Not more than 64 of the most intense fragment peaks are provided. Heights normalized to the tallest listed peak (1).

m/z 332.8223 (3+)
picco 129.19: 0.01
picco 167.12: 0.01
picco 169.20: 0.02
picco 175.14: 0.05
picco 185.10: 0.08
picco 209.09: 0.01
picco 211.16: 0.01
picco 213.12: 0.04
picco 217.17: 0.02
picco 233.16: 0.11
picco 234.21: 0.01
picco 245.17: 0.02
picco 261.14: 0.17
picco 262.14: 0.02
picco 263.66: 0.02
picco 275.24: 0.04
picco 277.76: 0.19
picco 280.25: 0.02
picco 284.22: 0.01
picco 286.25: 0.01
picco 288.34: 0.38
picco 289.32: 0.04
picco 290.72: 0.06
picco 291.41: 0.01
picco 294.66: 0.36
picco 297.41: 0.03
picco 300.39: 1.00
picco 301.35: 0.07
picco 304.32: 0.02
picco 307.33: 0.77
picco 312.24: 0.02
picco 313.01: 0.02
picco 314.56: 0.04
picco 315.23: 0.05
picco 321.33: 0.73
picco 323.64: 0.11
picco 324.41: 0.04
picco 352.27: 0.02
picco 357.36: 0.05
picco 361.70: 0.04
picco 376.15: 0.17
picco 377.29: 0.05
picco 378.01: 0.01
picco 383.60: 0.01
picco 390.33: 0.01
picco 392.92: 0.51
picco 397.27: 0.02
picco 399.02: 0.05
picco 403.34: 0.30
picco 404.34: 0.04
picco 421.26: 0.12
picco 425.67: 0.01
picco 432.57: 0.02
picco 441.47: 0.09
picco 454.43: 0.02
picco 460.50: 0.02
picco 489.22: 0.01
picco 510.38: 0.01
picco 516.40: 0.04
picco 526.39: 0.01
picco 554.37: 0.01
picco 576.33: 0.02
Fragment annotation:
y3 +AGK	275.24
y5 +WD	576.33
y6²⁺ +H	357.36
y7²⁺ +A	392.92
y8²⁺ +P	441.47
y8³⁺	294.66
b2 +DP	213.12
b4 +AH	421.26
b6²⁺ +WD	361.70
a2	185.10
Sequences that fit: {"DPAHWDAGK": 0.99}
Mass error: -1.0 ppm | Share of listed intensity explained: 21% | Species: Bacteroides thetaiotaomicron | Neutral mass: 995.445 Da

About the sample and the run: Sampled organism(s): Bacteroides thetaiotaomicron. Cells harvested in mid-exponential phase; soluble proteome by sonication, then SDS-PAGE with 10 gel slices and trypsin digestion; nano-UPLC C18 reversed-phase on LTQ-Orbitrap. Sample details: strain: 3731. The proteins underwent trypsin digestion. The fragmentation method was CID, and the measurements were made on LTQ Orbitrap Classic. Fragment tolerance: 0.5 m/z.